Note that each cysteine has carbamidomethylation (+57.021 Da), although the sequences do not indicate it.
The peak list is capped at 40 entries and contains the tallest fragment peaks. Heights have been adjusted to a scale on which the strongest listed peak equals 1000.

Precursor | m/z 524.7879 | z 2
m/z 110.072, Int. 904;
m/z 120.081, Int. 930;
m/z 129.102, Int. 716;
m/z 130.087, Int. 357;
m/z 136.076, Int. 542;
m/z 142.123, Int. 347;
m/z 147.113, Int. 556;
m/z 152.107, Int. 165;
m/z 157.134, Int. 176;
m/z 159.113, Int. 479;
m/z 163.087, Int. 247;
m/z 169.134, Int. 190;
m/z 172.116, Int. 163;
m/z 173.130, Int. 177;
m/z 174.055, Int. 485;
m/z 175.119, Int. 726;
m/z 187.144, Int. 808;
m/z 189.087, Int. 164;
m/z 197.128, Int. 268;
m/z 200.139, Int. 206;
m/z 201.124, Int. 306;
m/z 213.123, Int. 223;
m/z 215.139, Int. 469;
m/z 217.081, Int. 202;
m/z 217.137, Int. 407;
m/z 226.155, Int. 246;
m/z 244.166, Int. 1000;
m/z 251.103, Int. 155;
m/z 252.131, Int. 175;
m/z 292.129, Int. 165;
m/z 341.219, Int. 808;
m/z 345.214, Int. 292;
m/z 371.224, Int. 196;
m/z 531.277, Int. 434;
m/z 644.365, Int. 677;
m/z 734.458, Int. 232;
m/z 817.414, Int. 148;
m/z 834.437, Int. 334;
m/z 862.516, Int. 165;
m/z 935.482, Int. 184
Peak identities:
| m/z | ion |
|---|---|
| 129.102 | y1-H2O |
| 130.087 | y1-NH3 |
| 147.113 | y1 |
| 187.144 | a2 |
| 197.128 | b2-H2O |
| 215.139 | b2 |
| 226.155 | y2-H2O |
| 244.166 | y2 |
| 345.214 | y3 |
| 531.277 | y5 |
| 644.365 | y6 |
| 817.414 | y7-NH3 |
| 834.437 | y7 |
| 935.482 | y8 |
Likeliest peptide: LTW(kyn)LADTPK
ID confidence: fairly confident
Mods: oxidation to kynurenine on W3
Monoisotopic mass: 1047.5601 Da
Mass error: +1.1 ppm
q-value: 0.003
Residues whose order the peaks leave open: A5-D6

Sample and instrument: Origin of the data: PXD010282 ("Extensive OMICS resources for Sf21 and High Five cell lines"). The study's record names Spodoptera frugiperda and Trichoplusia ni. Experimental condition: strain: Sf21; material: cells; extract: tryptic peptides, high pH reversed-phase prefractionated; method: MaxQuant Andromeda peak list, HCD FTMS. The protease here was trypsin. The peak lists were processed by MaxQuant, which moves fragments of known charge to their 1+ m/z.